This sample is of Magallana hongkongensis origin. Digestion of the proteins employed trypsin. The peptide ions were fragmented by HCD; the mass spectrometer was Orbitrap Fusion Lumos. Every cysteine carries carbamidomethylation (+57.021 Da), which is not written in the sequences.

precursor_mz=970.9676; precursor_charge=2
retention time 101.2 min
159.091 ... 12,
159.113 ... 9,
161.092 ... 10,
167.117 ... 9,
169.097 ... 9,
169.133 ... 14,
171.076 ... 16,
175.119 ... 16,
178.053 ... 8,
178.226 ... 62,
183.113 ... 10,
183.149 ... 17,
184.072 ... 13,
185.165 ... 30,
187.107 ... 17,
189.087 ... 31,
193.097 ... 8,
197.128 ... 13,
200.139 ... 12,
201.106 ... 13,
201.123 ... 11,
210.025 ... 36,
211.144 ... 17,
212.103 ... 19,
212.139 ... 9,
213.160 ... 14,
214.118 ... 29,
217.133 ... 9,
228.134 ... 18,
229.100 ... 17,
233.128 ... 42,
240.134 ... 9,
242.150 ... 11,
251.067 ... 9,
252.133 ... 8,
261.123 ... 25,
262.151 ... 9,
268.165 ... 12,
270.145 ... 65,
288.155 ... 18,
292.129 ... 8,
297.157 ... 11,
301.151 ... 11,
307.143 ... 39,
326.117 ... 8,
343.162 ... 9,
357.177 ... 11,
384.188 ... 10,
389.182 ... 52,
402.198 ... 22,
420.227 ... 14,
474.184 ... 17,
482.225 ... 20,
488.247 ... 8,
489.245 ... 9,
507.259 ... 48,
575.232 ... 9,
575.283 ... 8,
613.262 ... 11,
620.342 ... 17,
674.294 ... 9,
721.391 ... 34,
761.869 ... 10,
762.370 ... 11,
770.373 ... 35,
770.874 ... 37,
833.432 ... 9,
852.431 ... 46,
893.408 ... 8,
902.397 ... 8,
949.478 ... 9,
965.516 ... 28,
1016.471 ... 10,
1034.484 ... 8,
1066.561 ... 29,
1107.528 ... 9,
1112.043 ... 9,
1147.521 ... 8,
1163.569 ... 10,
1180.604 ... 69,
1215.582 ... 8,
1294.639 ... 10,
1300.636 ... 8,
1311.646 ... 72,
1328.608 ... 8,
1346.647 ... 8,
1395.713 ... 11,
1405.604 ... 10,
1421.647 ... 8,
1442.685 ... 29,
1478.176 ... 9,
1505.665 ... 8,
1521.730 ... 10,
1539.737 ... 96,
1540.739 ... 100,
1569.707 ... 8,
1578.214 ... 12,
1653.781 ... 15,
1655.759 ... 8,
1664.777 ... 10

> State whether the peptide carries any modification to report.
No, none.

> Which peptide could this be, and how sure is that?
#1 TSVNPMMNTLMTLSLCK (99%)

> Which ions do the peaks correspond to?
307.143: y2 +CK
420.227: y3 +L
507.259: y4 +S
620.342: y5 +L
721.391: y6 +T
852.431: y7 +M
965.516: y8 +L
1066.561: y9 +T
1180.604: y10 +N
1311.646: y11 +M
1442.685: y12 +M
1539.737: y13 +P
770.373: y13^2
1653.781: y14 +N
189.087: b2 +TS
288.155: b3 +V
402.198: b4 +N
489.245: y4-H2O
1163.569: y10-NH3
171.076: b2-H2O
270.145: b3-H2O
384.188: b4-H2O
482.225: b5-NH3
613.262: b6-NH3
161.092: a2
159.113: internal SV-CO
169.097: internal SV-H2O
183.113: internal LS-H2O
187.107: internal SV
201.106: internal PM-CO
201.123: internal LS
212.103: internal NP
214.118: internal VN
229.100: internal PM
301.151: internal SVN
474.184: internal NPMM
575.232: internal PMMNT
770.874: y13^2 iso1
1540.739: y13 iso1

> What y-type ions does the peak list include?
y2, y3, y4, y5, y6, y7, y8, y9, y10, y11, y12, y13 and y14.

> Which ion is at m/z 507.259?
The annotation at m/z 507.259 is y4, which stands for the last 4 residues (SLCK), charge 1+.

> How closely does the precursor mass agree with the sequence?
The calculated value is m/z 970.9693, and the resulting error is -1.7 ppm.